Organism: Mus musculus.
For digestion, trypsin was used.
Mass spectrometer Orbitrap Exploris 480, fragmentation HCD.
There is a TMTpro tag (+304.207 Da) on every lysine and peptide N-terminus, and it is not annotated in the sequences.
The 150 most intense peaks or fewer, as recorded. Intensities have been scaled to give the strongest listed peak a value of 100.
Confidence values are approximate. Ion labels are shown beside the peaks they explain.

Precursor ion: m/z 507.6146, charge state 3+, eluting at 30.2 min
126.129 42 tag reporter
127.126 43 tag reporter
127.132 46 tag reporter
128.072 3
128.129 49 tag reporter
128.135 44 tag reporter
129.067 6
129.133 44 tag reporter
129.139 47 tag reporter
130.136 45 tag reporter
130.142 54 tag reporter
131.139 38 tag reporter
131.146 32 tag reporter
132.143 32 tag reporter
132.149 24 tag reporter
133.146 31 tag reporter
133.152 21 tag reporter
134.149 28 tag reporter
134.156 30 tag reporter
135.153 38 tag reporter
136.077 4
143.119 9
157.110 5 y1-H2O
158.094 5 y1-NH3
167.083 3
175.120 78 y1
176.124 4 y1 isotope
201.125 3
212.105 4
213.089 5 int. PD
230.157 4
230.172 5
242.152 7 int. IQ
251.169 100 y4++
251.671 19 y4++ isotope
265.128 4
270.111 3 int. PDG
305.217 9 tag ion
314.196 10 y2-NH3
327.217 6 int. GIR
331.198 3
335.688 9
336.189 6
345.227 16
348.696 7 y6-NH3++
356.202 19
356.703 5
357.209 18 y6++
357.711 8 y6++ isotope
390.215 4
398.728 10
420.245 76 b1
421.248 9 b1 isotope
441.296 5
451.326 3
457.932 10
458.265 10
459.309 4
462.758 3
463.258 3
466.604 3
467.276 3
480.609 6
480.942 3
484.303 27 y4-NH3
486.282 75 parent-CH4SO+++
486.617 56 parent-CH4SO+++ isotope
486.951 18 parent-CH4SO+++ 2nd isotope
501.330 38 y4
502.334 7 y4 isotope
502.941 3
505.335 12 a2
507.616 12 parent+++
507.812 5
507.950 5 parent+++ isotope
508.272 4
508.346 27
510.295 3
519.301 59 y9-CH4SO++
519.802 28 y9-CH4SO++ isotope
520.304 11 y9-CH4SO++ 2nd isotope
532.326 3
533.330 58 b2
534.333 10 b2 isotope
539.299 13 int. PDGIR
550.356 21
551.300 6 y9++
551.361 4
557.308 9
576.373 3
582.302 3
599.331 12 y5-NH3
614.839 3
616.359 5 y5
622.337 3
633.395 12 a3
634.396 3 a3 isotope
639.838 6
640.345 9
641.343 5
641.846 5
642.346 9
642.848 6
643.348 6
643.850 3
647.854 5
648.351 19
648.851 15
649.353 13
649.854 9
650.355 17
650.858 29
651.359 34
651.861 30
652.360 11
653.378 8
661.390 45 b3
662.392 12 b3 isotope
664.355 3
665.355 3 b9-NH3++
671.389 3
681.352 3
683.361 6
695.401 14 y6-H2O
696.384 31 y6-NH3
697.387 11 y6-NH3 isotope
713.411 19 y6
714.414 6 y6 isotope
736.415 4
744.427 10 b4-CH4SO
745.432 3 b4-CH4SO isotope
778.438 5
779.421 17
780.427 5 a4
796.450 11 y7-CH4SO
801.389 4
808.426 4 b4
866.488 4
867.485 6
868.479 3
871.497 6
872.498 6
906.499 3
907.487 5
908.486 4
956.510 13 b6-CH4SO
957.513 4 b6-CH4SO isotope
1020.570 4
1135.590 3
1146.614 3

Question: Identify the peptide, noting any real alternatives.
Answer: DIQM(+15.99)PDGIRR, probability 99%

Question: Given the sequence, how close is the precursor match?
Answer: Calculated m/z: 507.6107; error: +7.8 ppm.

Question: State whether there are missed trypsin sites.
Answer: 1 altogether: after R9.